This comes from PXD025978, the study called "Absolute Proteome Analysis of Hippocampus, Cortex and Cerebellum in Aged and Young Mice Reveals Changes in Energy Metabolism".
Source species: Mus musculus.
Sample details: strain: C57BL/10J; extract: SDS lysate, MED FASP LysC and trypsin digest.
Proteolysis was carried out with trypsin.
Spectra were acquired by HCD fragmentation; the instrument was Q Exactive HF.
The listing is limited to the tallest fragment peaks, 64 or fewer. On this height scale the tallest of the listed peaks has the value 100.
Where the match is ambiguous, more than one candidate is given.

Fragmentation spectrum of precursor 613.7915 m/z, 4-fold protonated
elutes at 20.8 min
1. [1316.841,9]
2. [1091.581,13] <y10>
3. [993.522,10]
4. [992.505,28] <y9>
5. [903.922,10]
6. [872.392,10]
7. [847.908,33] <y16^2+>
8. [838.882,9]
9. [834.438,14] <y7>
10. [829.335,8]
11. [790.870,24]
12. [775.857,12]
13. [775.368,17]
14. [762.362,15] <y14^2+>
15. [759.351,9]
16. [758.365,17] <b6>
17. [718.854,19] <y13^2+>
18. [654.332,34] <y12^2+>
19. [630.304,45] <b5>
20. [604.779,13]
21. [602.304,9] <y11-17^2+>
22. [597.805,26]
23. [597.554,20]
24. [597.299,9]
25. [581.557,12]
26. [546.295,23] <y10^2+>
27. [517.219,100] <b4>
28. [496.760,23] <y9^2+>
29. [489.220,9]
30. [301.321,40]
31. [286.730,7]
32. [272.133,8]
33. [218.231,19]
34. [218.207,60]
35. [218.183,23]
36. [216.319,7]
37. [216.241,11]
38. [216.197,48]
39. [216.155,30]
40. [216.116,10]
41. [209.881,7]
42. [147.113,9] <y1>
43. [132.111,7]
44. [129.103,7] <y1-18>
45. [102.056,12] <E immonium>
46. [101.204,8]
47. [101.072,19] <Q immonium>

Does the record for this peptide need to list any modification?
Nope.

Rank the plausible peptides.
* RCQEIQNGSESEVSASQRTQSK | 0.99